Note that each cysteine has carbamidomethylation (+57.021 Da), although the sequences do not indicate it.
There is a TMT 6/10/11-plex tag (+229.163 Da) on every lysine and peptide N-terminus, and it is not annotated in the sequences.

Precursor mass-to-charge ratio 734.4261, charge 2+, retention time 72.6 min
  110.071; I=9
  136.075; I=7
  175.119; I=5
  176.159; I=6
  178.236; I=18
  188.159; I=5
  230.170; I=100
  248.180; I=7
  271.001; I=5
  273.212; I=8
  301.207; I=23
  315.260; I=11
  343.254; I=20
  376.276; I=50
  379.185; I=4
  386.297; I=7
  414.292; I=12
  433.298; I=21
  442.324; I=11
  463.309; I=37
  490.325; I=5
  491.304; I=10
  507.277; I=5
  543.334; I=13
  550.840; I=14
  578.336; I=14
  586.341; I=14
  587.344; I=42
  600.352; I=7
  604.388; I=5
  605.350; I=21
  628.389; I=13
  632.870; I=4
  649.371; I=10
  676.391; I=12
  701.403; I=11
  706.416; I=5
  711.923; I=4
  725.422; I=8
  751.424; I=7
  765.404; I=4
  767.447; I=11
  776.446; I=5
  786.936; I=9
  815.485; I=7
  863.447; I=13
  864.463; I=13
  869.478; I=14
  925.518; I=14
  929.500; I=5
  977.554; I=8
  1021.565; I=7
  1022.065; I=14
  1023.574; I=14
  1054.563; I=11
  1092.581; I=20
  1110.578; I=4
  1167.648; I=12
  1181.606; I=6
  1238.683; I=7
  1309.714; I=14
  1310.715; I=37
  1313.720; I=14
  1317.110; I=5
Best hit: AIEGTYIDK
Assignment confidence: 99%
Other contenders: nothing close
PTMs: only the fixed ones
Formula: C61[13C]8H112N12[15N]2O20
Precursor mass error: -0.7 ppm
Intensity explained: 41%
Bond coverage: 8 of 8
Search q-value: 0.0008
Source protein: Small ribosomal subunit protein uS17 (RPS11, A0ABI8AH44)
Species: Felis catus
Precursor neutral mass: 1466.838 Da
Peptide ends: one end was not made by the enzyme
Order not fixed by the main ion series: none
Assignments:
- 136.075: imm. Y
- 230.170: whole tag
- 273.212: a1+
- 301.207: b1+
- 376.276: y1+
- 386.297: a2+
- 414.292: b2+
- 491.304: y2+
- 543.334: b3+
- 600.352: b4+
- 604.388: y3+
- 701.403: b5+
- 725.422: parent-H2O++
- 767.447: y4+
- 864.463: b6+
- 925.518: y6+
- 977.554: b7+
- 1054.563: y7+
- 1092.581: b8+
- 1167.648: y8+

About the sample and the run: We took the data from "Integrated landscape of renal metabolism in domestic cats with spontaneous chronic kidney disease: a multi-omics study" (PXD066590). Species of origin: Felis catus. The sample: material: kidney cortex. Cleaved with trypsin. The experiment used Orbitrap Fusion Lumos as its mass spectrometer.